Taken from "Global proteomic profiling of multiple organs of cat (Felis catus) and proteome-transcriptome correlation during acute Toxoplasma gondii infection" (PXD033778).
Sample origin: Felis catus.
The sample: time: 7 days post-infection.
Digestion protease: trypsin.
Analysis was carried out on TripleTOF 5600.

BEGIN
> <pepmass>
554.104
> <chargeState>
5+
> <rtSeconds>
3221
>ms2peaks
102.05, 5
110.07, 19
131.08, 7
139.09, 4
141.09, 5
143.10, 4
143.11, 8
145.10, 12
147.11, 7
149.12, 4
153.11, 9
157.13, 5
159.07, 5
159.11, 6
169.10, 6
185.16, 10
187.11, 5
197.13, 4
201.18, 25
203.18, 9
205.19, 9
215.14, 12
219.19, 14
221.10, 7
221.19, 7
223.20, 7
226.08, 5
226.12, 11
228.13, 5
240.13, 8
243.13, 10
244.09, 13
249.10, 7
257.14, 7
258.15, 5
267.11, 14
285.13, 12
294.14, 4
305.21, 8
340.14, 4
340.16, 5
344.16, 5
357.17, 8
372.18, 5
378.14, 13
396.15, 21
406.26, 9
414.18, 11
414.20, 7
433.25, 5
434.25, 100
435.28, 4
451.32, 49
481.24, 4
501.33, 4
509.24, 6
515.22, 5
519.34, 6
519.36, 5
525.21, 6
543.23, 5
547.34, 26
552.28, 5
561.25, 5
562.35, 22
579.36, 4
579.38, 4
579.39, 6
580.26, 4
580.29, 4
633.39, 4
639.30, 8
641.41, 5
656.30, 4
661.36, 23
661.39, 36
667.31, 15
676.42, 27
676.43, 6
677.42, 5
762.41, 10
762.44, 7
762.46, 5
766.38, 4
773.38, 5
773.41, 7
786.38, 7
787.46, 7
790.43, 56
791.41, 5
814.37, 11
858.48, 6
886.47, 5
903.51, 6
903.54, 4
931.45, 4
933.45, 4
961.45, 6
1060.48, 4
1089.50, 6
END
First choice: [iTRAQ8plex]-ELNELVSAIEEHFFQPQK[iTRAQ8plex] (good)
Mods: an iTRAQ 8-plex tag on the N-terminus and an iTRAQ 8-plex tag on K18; Molecular formula: C112[13C]14H196N30[15N]2O37; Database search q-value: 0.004; Protein: Phosphoglucomutase 2 (PGM2, A0ABI7YVM4); Protein positions: 587-604; Species: Felis catus
Identified fragments: y1 at 451.32 | y2 at 579.38 | y3 at 676.43 | b1 at 434.25 | b2 at 547.34 | b3 at 661.39 | b4 at 790.43 | b5 at 903.51 | y2-NH3 at 562.35 | y4-NH3 at 787.46 | b5-NH3 at 886.47 | a1 at 406.26 | a2 at 519.34 | a3 at 633.39 | int. VSA-H2O at 240.13 | int. VSA at 258.15 | int. LNE at 357.17 | int. IEE at 372.18 | int. EEH-H2O at 378.14 | int. EEH at 396.15 | int. EHF at 414.18 | int. IEEH at 509.24 | int. EHFF at 561.25 | imm. E at 102.05 | imm. H at 110.07 | cleaved tag at 305.21